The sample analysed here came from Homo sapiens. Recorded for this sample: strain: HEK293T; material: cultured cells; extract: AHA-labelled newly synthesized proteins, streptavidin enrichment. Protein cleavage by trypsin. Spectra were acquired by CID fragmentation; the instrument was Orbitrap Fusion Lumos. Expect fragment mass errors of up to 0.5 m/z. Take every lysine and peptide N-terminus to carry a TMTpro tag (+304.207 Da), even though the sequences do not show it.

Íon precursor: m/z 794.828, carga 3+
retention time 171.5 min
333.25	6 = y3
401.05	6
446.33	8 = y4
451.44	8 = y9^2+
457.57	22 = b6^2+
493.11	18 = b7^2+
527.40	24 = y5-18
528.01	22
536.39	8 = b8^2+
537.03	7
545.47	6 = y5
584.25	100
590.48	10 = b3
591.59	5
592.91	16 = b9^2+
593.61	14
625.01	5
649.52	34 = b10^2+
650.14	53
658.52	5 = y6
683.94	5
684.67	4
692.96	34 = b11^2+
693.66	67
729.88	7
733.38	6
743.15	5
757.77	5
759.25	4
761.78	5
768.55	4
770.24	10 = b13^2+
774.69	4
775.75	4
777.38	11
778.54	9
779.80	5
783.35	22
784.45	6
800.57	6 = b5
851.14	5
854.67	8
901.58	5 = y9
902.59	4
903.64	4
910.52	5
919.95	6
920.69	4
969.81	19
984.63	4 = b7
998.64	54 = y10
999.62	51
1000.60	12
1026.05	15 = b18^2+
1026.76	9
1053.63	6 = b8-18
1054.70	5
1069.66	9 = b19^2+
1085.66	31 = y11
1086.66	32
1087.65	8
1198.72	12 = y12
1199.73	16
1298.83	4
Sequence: TLAPLLASLLSPGSVLVLSAR [confident, 99%]
Elemental formula: C103[13C]7H193N25[15N]2O30; Share of listed intensity explained: 38%; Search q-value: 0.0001; Neutral mass: 2381.462 Da; Order not fixed by the main ion series: T1-A3, P4-L5, S14-V15, A20-R21